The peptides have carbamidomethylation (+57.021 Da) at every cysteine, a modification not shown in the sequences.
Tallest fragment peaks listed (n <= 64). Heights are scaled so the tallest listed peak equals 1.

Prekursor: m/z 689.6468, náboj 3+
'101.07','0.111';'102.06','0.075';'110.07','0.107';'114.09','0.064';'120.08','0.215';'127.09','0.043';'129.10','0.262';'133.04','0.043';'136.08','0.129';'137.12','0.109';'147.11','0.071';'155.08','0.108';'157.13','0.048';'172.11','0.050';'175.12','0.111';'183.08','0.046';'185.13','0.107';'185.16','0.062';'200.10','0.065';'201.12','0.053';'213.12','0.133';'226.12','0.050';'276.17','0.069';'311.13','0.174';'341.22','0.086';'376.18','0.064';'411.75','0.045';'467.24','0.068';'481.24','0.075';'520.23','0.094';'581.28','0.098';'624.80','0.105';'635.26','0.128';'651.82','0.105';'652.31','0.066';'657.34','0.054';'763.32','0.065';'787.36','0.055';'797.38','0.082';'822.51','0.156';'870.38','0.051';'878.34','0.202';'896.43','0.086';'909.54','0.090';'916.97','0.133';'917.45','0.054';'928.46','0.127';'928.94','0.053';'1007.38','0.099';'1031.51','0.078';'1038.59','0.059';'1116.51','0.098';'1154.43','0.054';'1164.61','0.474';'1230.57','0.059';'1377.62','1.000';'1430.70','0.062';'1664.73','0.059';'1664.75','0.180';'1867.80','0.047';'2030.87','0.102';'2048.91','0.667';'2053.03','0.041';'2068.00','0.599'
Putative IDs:
  QAQLNKTEFEDQDDETR	near certain
Formula: C84H131N25O36; Backbone bonds with an ion: 9 of 16; Source protein: BMS1, ribosome biosis factor (BMS1, A0A8V0YGR9); Position in protein: 882-898
Annotated peaks:
'101.07','0.111' a1;'102.06','0.075' imm(E);'110.07','0.107' unassigned;'114.09','0.064' unassigned;'120.08','0.215' imm(F);'127.09','0.043' unassigned;'129.10','0.262' unassigned;'133.04','0.043' unassigned;'136.08','0.129' unassigned;'137.12','0.109' unassigned;'147.11','0.071' unassigned;'155.08','0.108' unassigned;'157.13','0.048' unassigned;'172.11','0.050' a2;'175.12','0.111' y1;'183.08','0.046' b2-NH3;'185.13','0.107' unassigned;'185.16','0.062' unassigned;'200.10','0.065' b2;'201.12','0.053' unassigned;'213.12','0.133' unassigned;'226.12','0.050' unassigned;'276.17','0.069' y2;'311.13','0.174' b3-NH3;'341.22','0.086' unassigned;'376.18','0.064' unassigned;'411.75','0.045' unassigned;'467.24','0.068' unassigned;'481.24','0.075' unassigned;'520.23','0.094' y4;'581.28','0.098' unassigned;'624.80','0.105' unassigned;'635.26','0.128' y5;'651.82','0.105' unassigned;'652.31','0.066' unassigned;'657.34','0.054' unassigned;'763.32','0.065' y6;'787.36','0.055' unassigned;'797.38','0.082' unassigned;'822.51','0.156' unassigned;'870.38','0.051' y14++;'878.34','0.202' y7;'896.43','0.086' b8-NH3;'909.54','0.090' unassigned;'916.97','0.133' unassigned;'917.45','0.054' unassigned;'928.46','0.127' unassigned;'928.94','0.053' unassigned;'1007.38','0.099' y8;'1031.51','0.078' unassigned;'1038.59','0.059' unassigned;'1116.51','0.098' unassigned;'1154.43','0.054' unassigned;'1164.61','0.474' unassigned;'1230.57','0.059' unassigned;'1377.62','1.000' unassigned;'1430.70','0.062' unassigned;'1664.73','0.059' unassigned;'1664.75','0.180' unassigned;'1867.80','0.047' y15;'2030.87','0.102' unassigned;'2048.91','0.667' unassigned;'2053.03','0.041' unassigned;'2068.00','0.599' unassigned

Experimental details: Source species: Gallus gallus. Conditions of this sample: material: mitotic chromosome scaffold; silac mix: SMC2 on versus SMC2 off. The proteins were cleaved with trypsin. Measurements were performed with LTQ Orbitrap Velos as the instrument.